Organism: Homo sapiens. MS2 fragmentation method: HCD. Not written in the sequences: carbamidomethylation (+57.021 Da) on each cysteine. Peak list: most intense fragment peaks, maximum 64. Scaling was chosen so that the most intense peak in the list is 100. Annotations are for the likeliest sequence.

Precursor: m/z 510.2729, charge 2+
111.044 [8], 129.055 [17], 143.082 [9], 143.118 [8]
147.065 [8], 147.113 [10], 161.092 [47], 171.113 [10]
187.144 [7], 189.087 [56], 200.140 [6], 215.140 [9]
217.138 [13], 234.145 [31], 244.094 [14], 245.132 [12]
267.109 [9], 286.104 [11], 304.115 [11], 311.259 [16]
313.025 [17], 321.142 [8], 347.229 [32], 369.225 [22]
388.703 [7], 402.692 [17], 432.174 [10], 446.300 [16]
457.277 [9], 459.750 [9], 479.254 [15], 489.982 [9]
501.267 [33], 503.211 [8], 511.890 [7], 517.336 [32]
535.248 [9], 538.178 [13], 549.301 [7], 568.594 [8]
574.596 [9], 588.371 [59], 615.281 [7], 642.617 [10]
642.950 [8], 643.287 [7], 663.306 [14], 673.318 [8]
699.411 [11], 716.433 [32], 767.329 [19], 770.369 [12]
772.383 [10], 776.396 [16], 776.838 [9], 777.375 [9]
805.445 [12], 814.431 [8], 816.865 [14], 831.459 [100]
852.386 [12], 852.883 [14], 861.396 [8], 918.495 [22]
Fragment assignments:
* 147.113 = y1+ +K
* 234.145 = y2+ +S
* 347.229 = y3+ +I
* 446.300 = y4+ +V
* 517.336 = y5+ +A
* 588.371 = y6+ +A
* 716.433 = y7+ +Q
* 831.459 = y8+ +D
* 918.495 = y9+ +S
* 459.750 = y9++
* 189.087 = b2+ +TS
* 304.115 = b3+ +D
* 432.174 = b4+ +Q
* 503.211 = b5+ +A
* 673.318 = b7+ +AV
* 699.411 = y7-NH3+
* 814.431 = y8-NH3+
* 286.104 = b3-H2O+
* 161.092 = a2+
* 501.267 = precursor-H2O++
* 143.082 = internal AA
* 143.118 = internal AV-CO
* 171.113 = internal AV
* 244.094 = internal DQ
Candidates, best first:
  TSDQAAVISK (very strong)
Chemical formula: C42H74N12O17 | Monoisotopic mass: 1018.5295 Da | Matched intensity: 57% | Backbone bonds with an ion: 9 of 9 | Source protein: COMM domain-containing protein 1 (COMMD1, Q8N668) | Position in protein: 87-96 | Order not shown by the fragments: none